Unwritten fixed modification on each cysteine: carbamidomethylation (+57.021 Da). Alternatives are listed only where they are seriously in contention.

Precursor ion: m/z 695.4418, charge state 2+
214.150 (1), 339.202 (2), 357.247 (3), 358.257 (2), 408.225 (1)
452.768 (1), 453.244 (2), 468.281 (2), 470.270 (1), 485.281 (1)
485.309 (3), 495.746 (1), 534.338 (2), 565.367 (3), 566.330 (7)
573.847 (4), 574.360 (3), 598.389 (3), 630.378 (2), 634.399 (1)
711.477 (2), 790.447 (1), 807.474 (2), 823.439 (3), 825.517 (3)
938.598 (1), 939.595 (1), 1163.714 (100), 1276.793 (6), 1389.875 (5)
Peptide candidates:
- LLPQINILQPIK (prob. 0.99)
Mods: none
Elemental formula: C66H116N16O16
Matched intensity: 87%
Bonds covered: 8 of 11
Measured neutral mass: 1388.869 Da
Order not fixed by the main ion series: P3-Q4, P10-K12
Fragment ions: 339.202 is int LPQ, 357.247 is y3, 453.244 is int PQIN, 468.281 is y4-NH3, 485.309 is y4, 565.367 is b5, 566.330 is int PQINI, 573.847 is y10-NH3++, 598.389 is y5, 630.378 is y11-NH3++, 711.477 is y6, 825.517 is y7, 938.598 is y8, 939.595 is y8 isotope, 1163.714 is y10, 1276.793 is y11, 1389.875 is prec

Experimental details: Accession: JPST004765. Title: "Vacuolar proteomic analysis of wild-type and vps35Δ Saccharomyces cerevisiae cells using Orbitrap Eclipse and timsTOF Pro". In terms of species, the sample is from Saccharomyces cerevisiae. Vacuoles isolated from stationary-phase yeast cells; label-free LC-MS/MS acquired on Orbitrap Eclipse and timsTOF Pro for cross-validation. Digestion was done with trypsin.